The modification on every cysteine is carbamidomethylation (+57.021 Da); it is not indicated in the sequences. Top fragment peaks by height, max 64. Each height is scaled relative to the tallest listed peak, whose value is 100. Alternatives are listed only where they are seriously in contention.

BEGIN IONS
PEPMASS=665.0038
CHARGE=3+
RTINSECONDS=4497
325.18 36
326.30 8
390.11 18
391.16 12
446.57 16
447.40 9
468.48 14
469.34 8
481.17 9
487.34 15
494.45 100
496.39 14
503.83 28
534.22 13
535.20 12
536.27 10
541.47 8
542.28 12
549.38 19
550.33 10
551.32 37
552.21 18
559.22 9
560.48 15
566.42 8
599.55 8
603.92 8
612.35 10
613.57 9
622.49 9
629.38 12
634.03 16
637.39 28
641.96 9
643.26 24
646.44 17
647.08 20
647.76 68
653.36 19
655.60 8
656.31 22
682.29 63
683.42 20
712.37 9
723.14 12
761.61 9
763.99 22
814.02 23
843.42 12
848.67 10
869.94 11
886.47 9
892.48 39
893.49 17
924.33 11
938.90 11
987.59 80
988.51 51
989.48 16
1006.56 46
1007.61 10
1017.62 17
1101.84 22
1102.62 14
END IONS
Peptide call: HTVSAGEPLNPEVIDTWK
Confidence: 0.99
Mods: none | Formula: C89H137N23O29 | Error: -2.8 ppm | Intensity explained: 43% | Bond coverage: 6 of 17 | Organism: Myxococcus xanthus
Identified fragments:
- 549.38: y4
- 761.61: y6
- 987.59: y8
- 494.45: y8 2+
- 551.32: y9 2+
- 496.39: b5
- 682.29: b7
- 892.48: b9
- 1006.56: b10
- 503.83: b10 2+
- 723.14: b14 2+
- 683.42: b7 isotope
- 893.49: b9 isotope
- 988.51: y8 isotope
- 1007.61: b10 isotope

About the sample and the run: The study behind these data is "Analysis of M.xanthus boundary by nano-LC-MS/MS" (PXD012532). The biological source of the sample is Myxococcus xanthus DK 1622. Sample details: strain: DK1622; material: colony cells from interaction zone; medium: CTT agar (1.5%); pairing: wild type with wild type (non-boundary); genotype: wild type. Digestion of the proteins employed trypsin. The instrument in this experiment was LTQ Orbitrap Velos; ions were fragmented by CID. Fragment tolerance: 0.5 m/z.